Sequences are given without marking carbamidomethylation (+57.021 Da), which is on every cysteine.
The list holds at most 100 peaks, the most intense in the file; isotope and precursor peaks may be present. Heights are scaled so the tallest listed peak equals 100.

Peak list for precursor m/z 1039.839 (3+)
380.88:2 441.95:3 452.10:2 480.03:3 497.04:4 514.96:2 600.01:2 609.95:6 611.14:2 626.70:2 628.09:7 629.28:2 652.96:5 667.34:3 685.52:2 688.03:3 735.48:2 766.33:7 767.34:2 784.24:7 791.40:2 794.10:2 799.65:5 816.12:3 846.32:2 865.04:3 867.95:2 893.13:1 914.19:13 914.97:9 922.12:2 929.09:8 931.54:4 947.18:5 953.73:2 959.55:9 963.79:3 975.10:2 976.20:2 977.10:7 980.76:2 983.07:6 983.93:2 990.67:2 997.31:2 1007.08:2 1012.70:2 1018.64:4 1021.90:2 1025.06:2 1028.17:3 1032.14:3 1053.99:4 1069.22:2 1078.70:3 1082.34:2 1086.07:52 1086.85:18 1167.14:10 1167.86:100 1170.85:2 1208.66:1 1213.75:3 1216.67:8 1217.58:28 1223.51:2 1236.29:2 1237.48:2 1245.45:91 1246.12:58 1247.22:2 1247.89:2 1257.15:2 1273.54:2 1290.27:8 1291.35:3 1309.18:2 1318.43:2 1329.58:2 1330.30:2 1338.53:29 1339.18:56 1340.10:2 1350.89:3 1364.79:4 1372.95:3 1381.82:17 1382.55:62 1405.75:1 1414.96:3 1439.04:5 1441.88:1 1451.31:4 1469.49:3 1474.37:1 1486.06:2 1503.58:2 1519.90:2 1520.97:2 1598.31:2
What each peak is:
| m/z | ion |
|---|---|
| 1069.22 | y9 |
| 1469.49 | y13 |
| 914.19 | y16^2 +TEK |
| 963.79 | y17^2 +V |
| 1086.07 | y19^2 +PF |
| 1167.86 | y20^2 +Y |
| 1216.67 | y21^2 +V |
| 1245.45 | y22^2 +G |
| 1338.53 | y23^2 +W |
| 1382.55 | y24^2 +S |
| 959.55 | y25^3 +L |
| 441.95 | b5 |
| 628.09 | b6 +W |
| 784.24 | b8 +GV |
| 947.18 | b9 +Y |
| 1290.27 | b12 +PFV |
| 1025.06 | b19^2 |
| 1082.34 | b20^2 +D |
| 1414.96 | b25^2 |
| 1451.31 | y13-18 |
| 629.28 | b6 13C |
| 1291.35 | b12 13C |
Peptide matches: {"GLALSWGVYPFVTEKPDSTDEM(ox)M(ox)ELAAK": "almost certain"}
Formula: C139H213N31O46S2; Explained intensity: 52%; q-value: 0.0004; Source protein: Pyruvate kinase (C8U37_10753, A0A2T5ILI6); Location: 409-436; Organism: Trichococcus patagoniensis

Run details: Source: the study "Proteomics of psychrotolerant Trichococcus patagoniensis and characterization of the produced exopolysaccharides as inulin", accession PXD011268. Sample from Trichococcus patagoniensis. Recorded for this sample: strain: DSM 18806T; material: cells; treatment: growth at 0 °C; extract: French press lysate, in-gel tryptic digest; fraction: gel slice b. The enzyme used for digestion was trypsin. Which instrument and fragmentation? LTQ Orbitrap and CID. MS2 resolution: low (0.5 m/z tolerance).